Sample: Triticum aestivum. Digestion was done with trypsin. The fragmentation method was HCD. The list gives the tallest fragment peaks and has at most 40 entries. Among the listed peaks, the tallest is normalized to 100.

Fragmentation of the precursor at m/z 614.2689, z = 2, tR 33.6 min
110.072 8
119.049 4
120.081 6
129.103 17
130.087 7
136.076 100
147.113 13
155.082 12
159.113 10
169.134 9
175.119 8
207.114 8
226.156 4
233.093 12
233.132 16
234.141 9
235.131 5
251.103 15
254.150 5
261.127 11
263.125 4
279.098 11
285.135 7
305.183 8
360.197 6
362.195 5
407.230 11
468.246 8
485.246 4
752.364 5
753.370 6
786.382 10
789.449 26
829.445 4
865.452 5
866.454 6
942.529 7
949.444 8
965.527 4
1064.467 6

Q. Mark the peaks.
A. 147.113 y1 +K; 305.183 y3 +AS; 468.246 y4 +Y; 786.382 y7 +GNF; 949.444 y8 +Y; 1064.467 y9 +D; 279.098 b2 +YD; 129.103 y1-H2O; 130.087 y1-NH3; 251.103 a2; 120.081 immonium F; 136.076 immonium Y

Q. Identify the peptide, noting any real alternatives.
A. YDYGNFYASK [0.99]

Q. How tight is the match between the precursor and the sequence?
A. Calculated m/z 614.2695 implies an error of -0.9 ppm.

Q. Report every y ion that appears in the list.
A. y1, y3, y4, y7, y8 and y9.

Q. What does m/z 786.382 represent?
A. You are looking at y7 at m/z 786.382, which corresponds to the last 7 residues (GNFYASK), charge 1+.

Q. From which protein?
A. fructan beta-(2,1)-fructosidase (CFC21_017313, A0A9R1J2J8), residues 386 to 395 (other genes whose proteins hold it: 10).